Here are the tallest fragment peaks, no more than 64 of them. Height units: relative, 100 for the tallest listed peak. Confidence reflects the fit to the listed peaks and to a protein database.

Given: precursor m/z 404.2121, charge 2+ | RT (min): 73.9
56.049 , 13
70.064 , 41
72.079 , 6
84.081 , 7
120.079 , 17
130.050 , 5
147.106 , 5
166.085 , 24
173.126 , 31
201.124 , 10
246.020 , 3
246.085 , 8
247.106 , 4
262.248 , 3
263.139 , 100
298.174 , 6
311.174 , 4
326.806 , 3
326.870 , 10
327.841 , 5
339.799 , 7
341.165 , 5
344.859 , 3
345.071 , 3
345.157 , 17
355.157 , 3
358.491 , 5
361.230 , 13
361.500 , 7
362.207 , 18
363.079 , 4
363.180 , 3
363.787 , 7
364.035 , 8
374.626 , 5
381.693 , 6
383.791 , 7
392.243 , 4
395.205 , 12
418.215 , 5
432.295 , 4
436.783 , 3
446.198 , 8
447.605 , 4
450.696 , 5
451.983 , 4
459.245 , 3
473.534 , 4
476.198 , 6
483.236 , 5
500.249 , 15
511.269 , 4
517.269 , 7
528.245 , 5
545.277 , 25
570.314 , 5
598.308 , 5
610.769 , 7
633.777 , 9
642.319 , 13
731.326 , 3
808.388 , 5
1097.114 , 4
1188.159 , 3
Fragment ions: immonium P 70.064, immonium V 72.079, immonium F 120.079, y1 166.085, a2 173.126, b2 201.124, y2 263.139, int MNV 345.157, y3 362.207, precursor-H2O++ 395.205, a4 418.215, b4 446.198, b5-NH3 528.245, b5 545.277, b6 642.319
Matches:
  SLMNVPF: 80%
  something else: 20%

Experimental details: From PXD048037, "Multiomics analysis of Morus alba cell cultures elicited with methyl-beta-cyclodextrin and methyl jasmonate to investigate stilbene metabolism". The sample material stems from Morus alba. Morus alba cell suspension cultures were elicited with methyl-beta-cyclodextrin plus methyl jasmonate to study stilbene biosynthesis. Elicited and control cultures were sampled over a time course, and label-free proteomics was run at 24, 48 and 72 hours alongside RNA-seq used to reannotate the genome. Experimental condition: material: suspension culture cells; extract: total protein, phenol extraction, tryptic digest; time: 24 h. Protein cleavage by trypsin. Acquisition details: instrument 6550 iFunnel Q-TOF LC/MS, fragmentation CID.